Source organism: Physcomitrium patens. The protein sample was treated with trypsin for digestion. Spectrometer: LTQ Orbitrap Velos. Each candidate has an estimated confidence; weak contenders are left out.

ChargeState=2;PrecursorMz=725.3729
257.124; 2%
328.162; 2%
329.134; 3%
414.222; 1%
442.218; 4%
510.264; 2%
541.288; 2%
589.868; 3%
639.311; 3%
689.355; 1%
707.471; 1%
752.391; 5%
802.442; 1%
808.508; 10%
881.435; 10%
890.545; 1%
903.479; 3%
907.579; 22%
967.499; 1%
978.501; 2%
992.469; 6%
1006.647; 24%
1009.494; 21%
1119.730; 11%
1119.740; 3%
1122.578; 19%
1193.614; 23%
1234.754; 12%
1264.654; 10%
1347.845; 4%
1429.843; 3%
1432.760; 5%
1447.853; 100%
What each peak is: 510.264 is y4, 639.311 is y5 +E, 752.391 is y6 +I, 881.435 is y7 +E, 1009.494 is y8 +Q, 1122.578 is y9 +L, 1193.614 is y10 +A, 1264.654 is y11 +A, 257.124 is b3 +NAA, 328.162 is b4 +A, 992.469 is y8-NH3
Matches: {"NAAALQEIESTFR": "confident"}
Modified residues: none; Intensity explained: 32%; Backbone bonds with an ion: 8 of 12; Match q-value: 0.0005; Source protein: glutamate formimidoyltransferase (LOC112294512, A0A2K1L1Y4); Species: Physcomitrium patens; Measured neutral mass: 1448.731 Da; Order taken from the database: N1-A2, S10-R13